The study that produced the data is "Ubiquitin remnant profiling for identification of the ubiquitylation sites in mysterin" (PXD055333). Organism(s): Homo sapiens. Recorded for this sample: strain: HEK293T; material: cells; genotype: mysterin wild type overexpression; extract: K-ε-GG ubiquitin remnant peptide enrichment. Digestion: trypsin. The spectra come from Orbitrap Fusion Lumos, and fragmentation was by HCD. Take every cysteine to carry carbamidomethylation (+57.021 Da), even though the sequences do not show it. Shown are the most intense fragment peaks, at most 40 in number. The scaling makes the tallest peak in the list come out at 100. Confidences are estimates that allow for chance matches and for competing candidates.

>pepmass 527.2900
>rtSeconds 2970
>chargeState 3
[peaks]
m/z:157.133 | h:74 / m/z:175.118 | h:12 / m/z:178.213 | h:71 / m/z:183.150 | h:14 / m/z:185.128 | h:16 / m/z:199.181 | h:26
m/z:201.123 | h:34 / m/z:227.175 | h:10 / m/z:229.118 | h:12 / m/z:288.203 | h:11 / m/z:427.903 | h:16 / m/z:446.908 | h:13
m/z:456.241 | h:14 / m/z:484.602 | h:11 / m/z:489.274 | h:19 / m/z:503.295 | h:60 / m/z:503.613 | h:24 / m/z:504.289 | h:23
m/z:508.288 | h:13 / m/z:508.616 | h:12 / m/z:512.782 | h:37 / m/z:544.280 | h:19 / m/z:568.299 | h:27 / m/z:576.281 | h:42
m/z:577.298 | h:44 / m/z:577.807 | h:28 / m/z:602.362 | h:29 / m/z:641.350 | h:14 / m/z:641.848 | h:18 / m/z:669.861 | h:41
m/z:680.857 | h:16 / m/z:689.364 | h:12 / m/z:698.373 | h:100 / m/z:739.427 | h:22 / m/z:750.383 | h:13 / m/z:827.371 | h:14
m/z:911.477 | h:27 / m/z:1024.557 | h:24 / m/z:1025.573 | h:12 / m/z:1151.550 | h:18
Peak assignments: 175.118 -> y1 +R; 288.203 -> y2 +L; 503.295 -> y4 +TN; 602.362 -> y5 +V; 739.427 -> y6 +H; 911.477 -> y8 +GD; 456.241 -> y8++; 1024.557 -> y9 +L; 512.782 -> y9++; 577.298 -> y10++ +E; 698.373 -> y11++ +K(gg); 503.613 -> y12+++ +I; 185.128 -> b2 +AI; 568.299 -> y10-H2O++; 689.364 -> y11-H2O++; 157.133 -> a2; 201.123 -> internal VT
Candidates, best first: {"AIK(gg)ELGDHVTNLR": "high"}
Molecular formula: C67H114N22O22; Calculated mass: 1578.8478 Da; Mass error: +0.2 ppm; Intensity explained: 54%; Bond coverage: 10 of 12; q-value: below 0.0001; Residues the ladder does not order: G6-D7, T10-N11